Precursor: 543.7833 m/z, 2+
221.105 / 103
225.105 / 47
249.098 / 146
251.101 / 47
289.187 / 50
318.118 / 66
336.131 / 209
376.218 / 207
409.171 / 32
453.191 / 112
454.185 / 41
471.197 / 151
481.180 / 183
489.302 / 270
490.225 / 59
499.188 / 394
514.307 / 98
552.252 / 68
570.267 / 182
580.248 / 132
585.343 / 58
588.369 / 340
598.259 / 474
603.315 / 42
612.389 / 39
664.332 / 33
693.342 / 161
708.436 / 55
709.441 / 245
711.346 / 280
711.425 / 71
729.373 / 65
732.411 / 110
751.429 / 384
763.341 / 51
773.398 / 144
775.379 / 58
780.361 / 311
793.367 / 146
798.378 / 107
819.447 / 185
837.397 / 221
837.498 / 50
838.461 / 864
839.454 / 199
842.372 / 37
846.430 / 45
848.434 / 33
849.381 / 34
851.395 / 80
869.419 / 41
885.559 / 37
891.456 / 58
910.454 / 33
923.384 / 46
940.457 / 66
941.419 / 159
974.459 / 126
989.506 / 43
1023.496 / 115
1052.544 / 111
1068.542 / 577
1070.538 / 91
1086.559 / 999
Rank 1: (-18.01)-EHSYVLSAAK
Assignment confidence: leaning, 70%
Measured neutral mass: 1085.552 Da
Interpreted peaks:
mz,ion
221.105,a2
249.098,b2
251.101,internal-SY
289.187,y3
318.118,b3-H2O
336.131,b3
376.218,y4
471.197,a4
481.180,b4-H2O
489.302,y5
499.188,b4
570.267,a5
580.248,b5-H2O
588.369,y6
598.259,b5
693.342,b6-H2O
711.346,b6
751.429,y7
780.361,b7-H2O
798.378,b7
838.461,y8
851.395,b8-H2O
869.419,b8
940.457,b9
1086.559,prec

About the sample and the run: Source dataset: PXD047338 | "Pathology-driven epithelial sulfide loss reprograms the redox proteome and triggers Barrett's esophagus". The sample was prepared from Homo sapiens. The sample: material: esophageal biopsy. Digestion of the proteins employed trypsin. The instrument in this experiment was timsTOF Pro 2.